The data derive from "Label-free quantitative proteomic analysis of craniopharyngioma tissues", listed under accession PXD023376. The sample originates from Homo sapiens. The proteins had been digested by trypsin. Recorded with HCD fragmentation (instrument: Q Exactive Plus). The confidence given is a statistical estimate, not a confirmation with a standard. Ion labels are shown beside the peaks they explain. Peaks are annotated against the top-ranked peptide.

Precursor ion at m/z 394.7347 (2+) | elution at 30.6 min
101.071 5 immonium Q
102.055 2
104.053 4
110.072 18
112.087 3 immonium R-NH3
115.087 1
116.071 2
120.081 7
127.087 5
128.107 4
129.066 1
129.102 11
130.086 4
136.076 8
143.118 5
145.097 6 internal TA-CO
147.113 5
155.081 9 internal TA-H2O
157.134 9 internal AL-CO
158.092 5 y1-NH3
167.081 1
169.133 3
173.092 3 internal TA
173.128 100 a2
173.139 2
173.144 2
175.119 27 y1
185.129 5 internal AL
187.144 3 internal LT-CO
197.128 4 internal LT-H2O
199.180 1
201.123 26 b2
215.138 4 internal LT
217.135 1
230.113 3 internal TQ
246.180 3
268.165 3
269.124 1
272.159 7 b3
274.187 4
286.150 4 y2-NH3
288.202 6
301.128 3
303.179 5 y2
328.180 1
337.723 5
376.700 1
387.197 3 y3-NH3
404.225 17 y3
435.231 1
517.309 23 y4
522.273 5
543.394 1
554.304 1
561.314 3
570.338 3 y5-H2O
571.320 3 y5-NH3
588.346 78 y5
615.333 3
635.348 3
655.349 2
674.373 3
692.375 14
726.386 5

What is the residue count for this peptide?
7 residues long.

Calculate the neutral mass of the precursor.
That works out to 787.455 Da: (m/z − 1.00728) × 2.

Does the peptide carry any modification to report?
Negative.

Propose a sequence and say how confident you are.
VTALTQR, very high

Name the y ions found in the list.
y1, y2, y3, y4 and y5.

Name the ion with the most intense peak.
The peak at m/z 173.128 belongs to a2, i.e. the first 2 residues (VT), charge 1+, minus CO.